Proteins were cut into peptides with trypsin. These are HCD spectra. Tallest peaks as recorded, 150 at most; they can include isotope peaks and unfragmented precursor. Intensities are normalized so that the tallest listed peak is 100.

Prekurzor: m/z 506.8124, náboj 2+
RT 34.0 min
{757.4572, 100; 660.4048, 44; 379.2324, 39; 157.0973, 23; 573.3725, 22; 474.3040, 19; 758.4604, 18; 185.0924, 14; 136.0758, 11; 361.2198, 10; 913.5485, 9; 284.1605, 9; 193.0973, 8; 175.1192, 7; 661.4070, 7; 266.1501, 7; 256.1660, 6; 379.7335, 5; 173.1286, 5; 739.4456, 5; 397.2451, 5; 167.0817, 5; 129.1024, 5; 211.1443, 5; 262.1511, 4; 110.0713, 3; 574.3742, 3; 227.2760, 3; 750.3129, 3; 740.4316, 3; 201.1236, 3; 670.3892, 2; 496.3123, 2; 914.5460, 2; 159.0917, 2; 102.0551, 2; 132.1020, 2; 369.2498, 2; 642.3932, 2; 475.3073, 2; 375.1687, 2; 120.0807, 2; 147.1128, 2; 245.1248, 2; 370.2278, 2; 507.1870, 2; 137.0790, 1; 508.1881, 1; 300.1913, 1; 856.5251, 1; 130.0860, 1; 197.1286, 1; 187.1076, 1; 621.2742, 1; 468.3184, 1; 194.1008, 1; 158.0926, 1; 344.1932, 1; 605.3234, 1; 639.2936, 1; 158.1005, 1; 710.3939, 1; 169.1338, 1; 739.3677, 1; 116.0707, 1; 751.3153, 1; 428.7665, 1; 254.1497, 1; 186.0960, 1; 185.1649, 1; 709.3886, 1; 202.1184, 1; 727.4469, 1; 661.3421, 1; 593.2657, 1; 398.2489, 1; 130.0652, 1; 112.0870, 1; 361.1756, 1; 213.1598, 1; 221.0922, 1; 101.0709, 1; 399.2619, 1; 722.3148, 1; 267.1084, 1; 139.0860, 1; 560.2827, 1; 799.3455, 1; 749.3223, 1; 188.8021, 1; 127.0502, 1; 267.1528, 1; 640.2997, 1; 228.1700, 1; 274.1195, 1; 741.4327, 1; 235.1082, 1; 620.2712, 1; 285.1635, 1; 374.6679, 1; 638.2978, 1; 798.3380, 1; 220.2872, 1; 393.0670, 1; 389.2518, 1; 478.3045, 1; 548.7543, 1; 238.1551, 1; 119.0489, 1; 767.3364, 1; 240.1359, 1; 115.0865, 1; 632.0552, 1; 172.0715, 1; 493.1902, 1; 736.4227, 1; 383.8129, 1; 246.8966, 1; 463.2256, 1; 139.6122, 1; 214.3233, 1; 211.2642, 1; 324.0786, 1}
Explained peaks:
m/z 112.0870: immonium R-NH3
m/z 129.1024: a(2)
m/z 139.0860: b(2)-H2O
m/z 157.0973: b(2)
m/z 158.0926: y(1)-NH3
m/z 158.1005: b(2) 13C
m/z 167.0817: internal-PS-H2O
m/z 169.1338: internal-VP-CO
m/z 175.1192: y(1)
m/z 185.0924: internal-PS
m/z 185.1649: internal-VL-CO
m/z 186.0960: internal-PS 13C
m/z 187.1076: internal-SV
m/z 197.1286: internal-VP
m/z 213.1598: internal-VL
m/z 228.1700: a(3)
m/z 238.1551: b(3)-H2O
m/z 245.1248: y(2)-NH3
m/z 254.1497: internal-GVP
m/z 256.1660: b(3)
m/z 262.1511: y(2)
m/z 266.1501: internal-VPS-H2O
m/z 267.1528: internal-VPS-H2O 13C
m/z 284.1605: internal-VPS
m/z 285.1635: internal-VPS 13C
m/z 300.1913: internal-SVL
m/z 344.1932: y(3)-NH3
m/z 361.2198: y(3)
m/z 370.2278: y(7)-H2O^2+
m/z 379.2324: y(7)^2+
m/z 379.7335: y(7)^2+ 13C
m/z 397.2451: internal-PSVL
m/z 398.2489: internal-PSVL 13C
m/z 399.2619: internal-SVLV
m/z 428.7665: y(8)^2+
m/z 474.3040: y(4)
m/z 475.3073: y(4) 13C
m/z 496.3123: internal-PSVLV
m/z 573.3725: y(5)
m/z 574.3742: y(5) 13C
m/z 642.3932: y(6)-H2O
m/z 660.4048: y(6)
m/z 661.4070: y(6) 13C
m/z 739.4456: y(7)-H2O
m/z 740.4316: y(7)-NH3
m/z 741.4327: y(7)-NH3 13C
m/z 757.4572: y(7)
m/z 758.4604: y(7) 13C
m/z 856.5251: y(8)
m/z 913.5485: y(9)
m/z 914.5460: y(9) 13C
Peptide matches:
#1 VGVPSVLVSR	99%
Calculated monoisotopic mass: 1011.6077 Da; Matched intensity: 80%; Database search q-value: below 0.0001; Measured neutral mass: 1011.610 Da; Order taken from the database: none